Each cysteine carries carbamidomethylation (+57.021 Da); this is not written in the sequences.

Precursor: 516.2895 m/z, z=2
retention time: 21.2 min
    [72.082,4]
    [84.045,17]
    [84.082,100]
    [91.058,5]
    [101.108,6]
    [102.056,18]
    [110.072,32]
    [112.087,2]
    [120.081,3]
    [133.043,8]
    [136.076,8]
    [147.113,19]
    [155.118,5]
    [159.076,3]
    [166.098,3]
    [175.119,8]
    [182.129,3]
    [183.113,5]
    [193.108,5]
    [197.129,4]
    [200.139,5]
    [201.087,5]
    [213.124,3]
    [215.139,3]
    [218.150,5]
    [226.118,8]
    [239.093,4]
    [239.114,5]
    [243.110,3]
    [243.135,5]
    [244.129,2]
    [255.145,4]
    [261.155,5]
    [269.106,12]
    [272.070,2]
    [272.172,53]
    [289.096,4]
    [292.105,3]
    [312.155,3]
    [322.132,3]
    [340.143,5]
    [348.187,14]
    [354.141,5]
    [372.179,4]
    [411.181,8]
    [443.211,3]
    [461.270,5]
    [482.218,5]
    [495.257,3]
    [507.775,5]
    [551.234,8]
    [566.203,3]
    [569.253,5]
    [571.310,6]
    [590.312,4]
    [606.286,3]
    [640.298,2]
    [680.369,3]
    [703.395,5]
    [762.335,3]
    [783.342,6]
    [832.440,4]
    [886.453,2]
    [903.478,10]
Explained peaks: {"y1 +K": 147.113, "y2 +N": 261.155, "y3 +S": 348.187, "y4 +I": 461.270, "y5 +E": 590.312, "y6 +L": 703.395, "y7 +E": 832.440, "y8 +A": 903.478, "b2 +KA": 200.139, "b5 +ELE": 571.310, "y2-NH3": 244.129, "y8-NH3": 886.453, "b2-H2O": 182.129, "b2-NH3": 183.113, "b3-NH3": 312.155, "b4-NH3 2+": 213.124, "a1": 101.108, "prec-NH3 2+": 507.775, "int. ELE": 372.179, "int. AELE": 443.211, "immonium E-H2O": 84.045, "immonium K-NH3": 84.082, "immonium E": 102.056}
Top candidate: KAELEISNK (almost certain)
Modified residues: none
Elemental formula: C44H78N12O16
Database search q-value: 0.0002

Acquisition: In terms of species, the sample is from Mus musculus. Proteolysis: trypsin. Tandem mass spectra were obtained on Q Exactive by means of HCD fragmentation.